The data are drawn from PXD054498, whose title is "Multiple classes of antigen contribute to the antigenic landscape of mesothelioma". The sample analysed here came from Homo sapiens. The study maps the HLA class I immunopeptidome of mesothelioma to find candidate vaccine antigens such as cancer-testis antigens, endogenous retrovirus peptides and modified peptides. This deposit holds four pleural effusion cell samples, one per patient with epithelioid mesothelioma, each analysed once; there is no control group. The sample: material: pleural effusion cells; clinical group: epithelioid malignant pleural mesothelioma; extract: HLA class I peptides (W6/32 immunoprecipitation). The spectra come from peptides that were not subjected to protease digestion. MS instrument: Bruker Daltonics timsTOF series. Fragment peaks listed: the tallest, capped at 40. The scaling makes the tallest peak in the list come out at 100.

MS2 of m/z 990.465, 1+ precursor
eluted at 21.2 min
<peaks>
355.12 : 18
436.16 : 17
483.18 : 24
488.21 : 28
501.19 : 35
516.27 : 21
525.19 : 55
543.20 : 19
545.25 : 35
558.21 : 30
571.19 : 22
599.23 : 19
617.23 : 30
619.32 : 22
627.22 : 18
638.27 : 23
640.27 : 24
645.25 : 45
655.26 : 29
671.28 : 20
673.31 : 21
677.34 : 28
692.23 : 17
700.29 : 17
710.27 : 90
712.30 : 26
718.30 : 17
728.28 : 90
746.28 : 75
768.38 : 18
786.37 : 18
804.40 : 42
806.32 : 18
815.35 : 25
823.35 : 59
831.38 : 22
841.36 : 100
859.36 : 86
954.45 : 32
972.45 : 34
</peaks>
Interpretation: GEQGEGSTIL (0.99)
Mods: none; Share of listed intensity explained: 48%; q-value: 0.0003; Precursor neutral mass: 989.458 Da
Fragment ions: 841.36 b9-18, 728.28 b8-18, 859.36 b9, 746.28 b8, 645.25 b7, 804.40 y8, 501.19 b5, 972.45 precursor-18, 558.21 b6, 483.18 b5-18, 831.38 a9, 619.32 y6, 627.22 b7-18, 786.37 y8-18, 718.30 a8